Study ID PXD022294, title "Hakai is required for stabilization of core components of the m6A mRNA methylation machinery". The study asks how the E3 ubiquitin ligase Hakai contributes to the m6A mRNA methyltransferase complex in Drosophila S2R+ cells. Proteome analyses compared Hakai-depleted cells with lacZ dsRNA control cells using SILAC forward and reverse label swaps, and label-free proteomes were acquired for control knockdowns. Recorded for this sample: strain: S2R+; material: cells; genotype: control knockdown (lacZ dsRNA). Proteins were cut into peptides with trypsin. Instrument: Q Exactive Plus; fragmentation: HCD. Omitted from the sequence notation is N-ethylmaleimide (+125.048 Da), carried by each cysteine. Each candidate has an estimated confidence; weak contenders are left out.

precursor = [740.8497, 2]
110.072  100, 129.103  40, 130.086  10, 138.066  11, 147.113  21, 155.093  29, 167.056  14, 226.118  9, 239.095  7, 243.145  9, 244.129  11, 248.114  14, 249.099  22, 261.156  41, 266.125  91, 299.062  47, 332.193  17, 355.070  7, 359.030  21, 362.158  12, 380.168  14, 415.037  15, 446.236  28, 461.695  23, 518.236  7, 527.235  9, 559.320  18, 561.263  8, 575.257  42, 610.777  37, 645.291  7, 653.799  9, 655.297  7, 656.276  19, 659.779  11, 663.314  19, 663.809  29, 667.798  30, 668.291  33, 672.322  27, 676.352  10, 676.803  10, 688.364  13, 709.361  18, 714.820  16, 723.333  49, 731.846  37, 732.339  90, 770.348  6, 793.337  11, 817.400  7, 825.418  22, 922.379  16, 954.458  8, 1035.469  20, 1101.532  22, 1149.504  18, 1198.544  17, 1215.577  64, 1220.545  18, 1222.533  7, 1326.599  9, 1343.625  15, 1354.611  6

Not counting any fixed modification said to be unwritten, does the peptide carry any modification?
Modifications to report: none.

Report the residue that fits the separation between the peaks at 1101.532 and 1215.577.
The match is asparagine (N): gap 114.045, residue mass 114.043.

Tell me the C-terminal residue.
Lysine [K].

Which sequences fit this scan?
1) HQNFEHELNANK (secure)

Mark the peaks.
147.113 → y1
261.156 → y2
332.193 → y3
446.236 → y4
559.320 → y5
688.364 → y6
825.418 → y7
954.458 → y8
1101.532 → y9
1215.577 → y10
1343.625 → y11
672.322 → y11 2+
266.125 → b2
380.168 → b3
527.235 → b4
656.276 → b5
793.337 → b6
922.379 → b7
461.695 → b7 2+
1035.469 → b8
518.236 → b8 2+
1149.504 → b9
575.257 → b9 2+
1220.545 → b10
610.777 → b10 2+
667.798 → b11 2+
129.103 → y1-H2O
130.086 → y1-NH3
243.145 → y2-H2O
244.129 → y2-NH3
1198.544 → y10-NH3
1326.599 → y11-NH3
663.314 → y11-H2O 2+
663.809 → y11-NH3 2+
248.114 → b2-H2O
249.099 → b2-NH3
362.158 → b3-H2O
731.846 → prec-H2O 2+
732.339 → prec-NH3 2+
110.072 → H immonium

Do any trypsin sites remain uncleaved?
The peptide contains none.

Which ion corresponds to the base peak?
The peak at m/z 110.072 belongs to H immonium, i.e. the immonium ion of histidine.